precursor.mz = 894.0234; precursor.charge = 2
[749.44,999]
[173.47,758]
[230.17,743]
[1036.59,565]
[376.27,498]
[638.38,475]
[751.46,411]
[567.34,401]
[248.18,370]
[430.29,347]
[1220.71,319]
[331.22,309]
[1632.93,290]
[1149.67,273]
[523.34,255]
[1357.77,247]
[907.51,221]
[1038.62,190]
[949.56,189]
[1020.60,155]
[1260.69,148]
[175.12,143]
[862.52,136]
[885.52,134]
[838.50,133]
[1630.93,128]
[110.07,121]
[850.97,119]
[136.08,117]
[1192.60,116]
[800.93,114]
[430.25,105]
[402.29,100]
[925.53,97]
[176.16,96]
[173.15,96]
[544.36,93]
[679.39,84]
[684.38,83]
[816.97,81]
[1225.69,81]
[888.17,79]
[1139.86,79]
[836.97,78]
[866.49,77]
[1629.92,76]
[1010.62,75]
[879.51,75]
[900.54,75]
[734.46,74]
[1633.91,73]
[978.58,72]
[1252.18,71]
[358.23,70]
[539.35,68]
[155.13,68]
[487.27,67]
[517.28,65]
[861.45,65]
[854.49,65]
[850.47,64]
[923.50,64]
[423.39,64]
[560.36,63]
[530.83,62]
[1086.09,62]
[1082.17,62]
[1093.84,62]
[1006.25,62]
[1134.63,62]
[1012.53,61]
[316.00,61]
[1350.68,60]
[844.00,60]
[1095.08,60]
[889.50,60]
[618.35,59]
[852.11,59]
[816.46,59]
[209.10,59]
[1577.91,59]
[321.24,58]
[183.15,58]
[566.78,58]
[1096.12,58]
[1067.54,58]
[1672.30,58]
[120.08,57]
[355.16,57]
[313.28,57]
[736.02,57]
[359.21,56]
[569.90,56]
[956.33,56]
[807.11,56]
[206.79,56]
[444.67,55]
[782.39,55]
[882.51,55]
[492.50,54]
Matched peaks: {"y(1) +K[TMT6plex]": 376.27, "y(2) +F": 523.34, "y(4) +PE": 749.44, "y(5) +L": 862.52, "y(6) +S": 949.56, "y(7) +S": 1036.59, "y(8) +I": 1149.67, "y(9) +A": 1220.71, "y(10) +H": 1357.77, "y(10)^2+": 679.39, "b(1) +[TMT6plex]-T": 331.22, "b(2) +V": 430.29, "b(3) +H": 567.34, "b(4) +A": 638.38, "b(5) +I": 751.46, "b(6) +S": 838.50, "b(7) +S": 925.53, "b(8) +L": 1038.62, "b(7)-18": 907.51, "b(8)-18": 1020.60, "a(2)": 402.29, "a(3)": 539.35, "a(8)": 1010.62, "precursor-17^2+": 885.52, "int(HA)": 209.10, "Imm-H": 110.07, "Imm-F": 120.08, "intact tag": 230.17}
Possible identities:
* [TMT6plex]-TVHAISSLPEFK[TMT6plex]	0.99
Elemental formula: C77[13C]8H137N17[15N]2O22; Mass error: -4.0 ppm; Explained intensity: 54%; Backbone bonds with an ion: 10 of 11; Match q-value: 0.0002; Neutral mass: 1786.032 Da; Order not fixed by the main ion series: P9-E10

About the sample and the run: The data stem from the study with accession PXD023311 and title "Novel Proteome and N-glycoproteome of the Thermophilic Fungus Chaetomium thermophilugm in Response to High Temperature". The sample is from Thermochaetoides thermophila. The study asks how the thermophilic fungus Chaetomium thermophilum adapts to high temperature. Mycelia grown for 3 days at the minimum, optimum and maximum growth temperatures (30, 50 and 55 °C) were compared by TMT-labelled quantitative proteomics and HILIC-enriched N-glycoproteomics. Recorded for this sample: strain: CGMCC 3.17990; material: mycelium; medium: CCM medium; time: 3 days growth; temperature: 30, 50 and 55 °C mixed in one TMT set; fraction: 14. The protein sample was treated with trypsin for digestion. Acquisition details: instrument Q Exactive Plus, fragmentation HCD.